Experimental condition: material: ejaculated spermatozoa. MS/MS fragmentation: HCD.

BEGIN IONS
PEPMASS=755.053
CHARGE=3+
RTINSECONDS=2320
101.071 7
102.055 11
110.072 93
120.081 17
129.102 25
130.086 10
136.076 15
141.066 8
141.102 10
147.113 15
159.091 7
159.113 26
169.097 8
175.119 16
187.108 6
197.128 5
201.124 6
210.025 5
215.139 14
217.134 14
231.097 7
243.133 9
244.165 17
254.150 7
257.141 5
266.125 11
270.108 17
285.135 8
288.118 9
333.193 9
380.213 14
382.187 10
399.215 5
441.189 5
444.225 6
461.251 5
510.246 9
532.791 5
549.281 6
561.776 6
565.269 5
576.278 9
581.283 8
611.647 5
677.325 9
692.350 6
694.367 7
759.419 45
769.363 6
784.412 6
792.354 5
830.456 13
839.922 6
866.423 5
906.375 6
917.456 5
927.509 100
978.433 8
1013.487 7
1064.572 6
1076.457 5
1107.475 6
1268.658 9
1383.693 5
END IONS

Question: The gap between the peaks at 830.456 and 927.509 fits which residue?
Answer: The gap equals 97.053 and corresponds to proline (P), which has a residue mass of 97.053.

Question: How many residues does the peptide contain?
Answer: Peptide length = 20 residues.

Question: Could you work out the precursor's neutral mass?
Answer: 2262.137 Da, i.e. (m/z − 1.00728) × 3.

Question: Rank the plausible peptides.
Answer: SVPFHQALN[+0.9840]GFHPAPLC[+57.0215]TIR
Conf.: almost certain, 99%
Alternative assignments: none in contention

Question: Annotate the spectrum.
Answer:
- y1 +R, 175.119
- y4 +C[+57.0215]TI, 549.281
- y6 +PL, 759.419
- y6^2, 380.213
- y7 +A, 830.456
- y8 +P, 927.509
- y9 +H, 1064.572
- y9^2, 532.791
- y11 +GF, 1268.658
- y12 +N[+0.9840], 1383.693
- y12^2, 692.350
- y14^2 +AL, 784.412
- b2 +SV, 187.108
- y15-17^2, 839.922
- b2-18, 169.097
- a2, 159.113
- internal-VP, 197.128
- internal-TI, 215.139
- internal-FH-28, 257.141
- internal-HQ, 266.125
- internal-FH, 285.135
- internal-PFH, 382.187
- internal-PFHQ, 510.246
- internal-PFHQA, 581.283
- internal-PFHQAL, 694.367
- imm Q, 101.071
- imm H, 110.072
- imm F, 120.081

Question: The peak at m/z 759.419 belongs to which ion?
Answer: Ion: y6. m/z: 759.419. Corresponds to the last 6 residues (PLCTIR), charge 1+.

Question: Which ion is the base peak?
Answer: At m/z 927.509 the ion is y8, which denotes the last 8 residues (PAPLCTIR), charge 1+.

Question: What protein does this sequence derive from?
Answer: Damage-control phosphatase ARMT1 (ARMT1, Q9H993), residues 382 to 401.